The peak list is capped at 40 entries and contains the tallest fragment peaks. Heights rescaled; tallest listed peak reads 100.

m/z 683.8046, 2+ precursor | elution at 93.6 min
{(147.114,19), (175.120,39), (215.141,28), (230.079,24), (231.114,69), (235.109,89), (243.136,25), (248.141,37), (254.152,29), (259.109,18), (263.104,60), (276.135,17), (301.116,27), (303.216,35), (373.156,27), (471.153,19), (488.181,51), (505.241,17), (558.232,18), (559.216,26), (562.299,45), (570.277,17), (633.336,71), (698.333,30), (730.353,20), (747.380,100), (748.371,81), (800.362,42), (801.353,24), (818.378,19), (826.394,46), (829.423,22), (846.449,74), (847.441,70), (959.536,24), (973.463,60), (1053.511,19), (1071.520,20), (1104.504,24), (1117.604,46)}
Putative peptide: DFMFQQTMYR
Match probability: 0.99
Intensity explained: 25%; Backbone bonds with an ion: 6 of 9; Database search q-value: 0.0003; Protein: Lactoylglutathione lyase (101743580, A0A8R2ANI6); Organism: Bombyx mori; Observed mass: 1365.595 Da; Stretches of unproven order: D1-F2, T7-Y9
Peak identities: a2+ at 235.109, b2+ at 263.104, y7+ at 973.463, y6+ at 826.394, y1+ at 175.120, y5+ at 698.333, y8+ at 1104.504, FQQT internal at 505.241, y4+ at 570.277
Probable co-eluting peptide: QFNDALELGTIVNASGDRK/3 at m/z 683.36, with y1+ at 147.114, b2+ at 276.135, y2+ at 303.216, y5+ at 562.299, y6+ at 633.336, y7+ at 747.380, b7+ at 818.378, y8+ at 846.449, y9+ at 959.536, y11+ at 1117.604

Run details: Derived from Bombyx mori. Sample details: material: whole animal; time: egg, freshly laid (white); stage: egg. Digest: trypsin. The instrument was Orbitrap Exploris 480, and the fragmentation method was HCD.